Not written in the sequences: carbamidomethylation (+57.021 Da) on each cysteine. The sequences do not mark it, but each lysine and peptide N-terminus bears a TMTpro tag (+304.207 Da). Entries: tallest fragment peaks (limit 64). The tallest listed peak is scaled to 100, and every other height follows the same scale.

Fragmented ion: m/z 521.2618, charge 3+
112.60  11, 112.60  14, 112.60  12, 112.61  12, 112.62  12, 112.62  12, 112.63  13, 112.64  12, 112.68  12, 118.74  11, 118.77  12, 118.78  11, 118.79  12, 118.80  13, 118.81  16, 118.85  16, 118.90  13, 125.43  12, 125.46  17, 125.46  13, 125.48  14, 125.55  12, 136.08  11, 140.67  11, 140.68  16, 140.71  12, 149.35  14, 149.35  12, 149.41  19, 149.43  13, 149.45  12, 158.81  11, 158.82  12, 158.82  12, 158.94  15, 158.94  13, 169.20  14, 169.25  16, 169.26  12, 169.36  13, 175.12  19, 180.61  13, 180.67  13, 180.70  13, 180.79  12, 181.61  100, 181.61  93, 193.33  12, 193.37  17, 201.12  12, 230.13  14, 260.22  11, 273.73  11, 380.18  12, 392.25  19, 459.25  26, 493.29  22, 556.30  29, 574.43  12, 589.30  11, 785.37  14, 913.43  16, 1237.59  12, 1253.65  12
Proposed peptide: SEQQDNPHFR
Reliability: 0.95
Formula: C60[13C]7H101N19[15N]2O22
Calculated monoisotopic mass: 1560.7606 Da
Backbone bonds with an ion: 6 of 9
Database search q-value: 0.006
Source protein: Tetratricopeptide repeat protein 14 (TTC14, Q96N46)
Organism: Homo sapiens
Order taken from the database: E2-Q3, D5-N6, H8-F9
Assigned peaks: 556.30 y_4 | 459.25 y_3 | 493.29 a_2 | 392.25 b_1 | 175.12 y_1 | 913.43 y_7 | 785.37 y_6 | 230.13 y_3^2

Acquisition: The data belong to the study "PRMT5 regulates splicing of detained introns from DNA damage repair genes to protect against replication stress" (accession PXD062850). Biological source: Homo sapiens. Digest: trypsin. Precursors were fragmented using HCD; instrument: Orbitrap Eclipse.